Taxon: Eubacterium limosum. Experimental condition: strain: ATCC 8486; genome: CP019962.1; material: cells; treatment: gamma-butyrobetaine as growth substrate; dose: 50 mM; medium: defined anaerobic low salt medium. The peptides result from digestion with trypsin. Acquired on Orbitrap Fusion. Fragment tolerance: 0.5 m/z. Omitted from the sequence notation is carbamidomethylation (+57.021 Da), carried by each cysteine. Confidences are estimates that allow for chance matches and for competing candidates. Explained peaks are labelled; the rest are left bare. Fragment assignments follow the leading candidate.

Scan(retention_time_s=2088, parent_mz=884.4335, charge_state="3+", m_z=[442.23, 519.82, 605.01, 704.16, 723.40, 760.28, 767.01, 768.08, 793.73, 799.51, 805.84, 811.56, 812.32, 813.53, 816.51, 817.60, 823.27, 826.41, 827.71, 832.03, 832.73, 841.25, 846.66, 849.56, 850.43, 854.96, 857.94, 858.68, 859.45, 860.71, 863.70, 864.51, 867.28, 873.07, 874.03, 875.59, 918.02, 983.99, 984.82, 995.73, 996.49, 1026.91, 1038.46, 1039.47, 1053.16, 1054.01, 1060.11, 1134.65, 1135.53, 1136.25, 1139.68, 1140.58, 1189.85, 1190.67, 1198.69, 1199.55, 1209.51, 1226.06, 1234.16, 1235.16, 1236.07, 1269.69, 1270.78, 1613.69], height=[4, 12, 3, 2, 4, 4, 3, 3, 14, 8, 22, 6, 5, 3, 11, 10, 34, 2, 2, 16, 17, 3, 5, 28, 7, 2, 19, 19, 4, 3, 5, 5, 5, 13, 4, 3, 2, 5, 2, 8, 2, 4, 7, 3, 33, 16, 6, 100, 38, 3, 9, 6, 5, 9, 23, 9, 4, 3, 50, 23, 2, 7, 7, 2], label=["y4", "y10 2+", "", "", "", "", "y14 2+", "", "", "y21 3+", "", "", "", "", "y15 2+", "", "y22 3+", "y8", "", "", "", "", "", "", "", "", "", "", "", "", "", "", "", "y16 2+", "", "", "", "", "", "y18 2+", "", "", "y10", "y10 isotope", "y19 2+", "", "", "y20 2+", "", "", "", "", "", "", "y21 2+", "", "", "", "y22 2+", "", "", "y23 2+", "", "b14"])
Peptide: IAAQYDNMIVMFTDPDAANKPPTK
Confidence: almost certain, 99%
Alternative assignments: none close
Mods: none | Bonds covered: 12 of 23 | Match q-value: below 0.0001 | Measured neutral mass: 2650.279 Da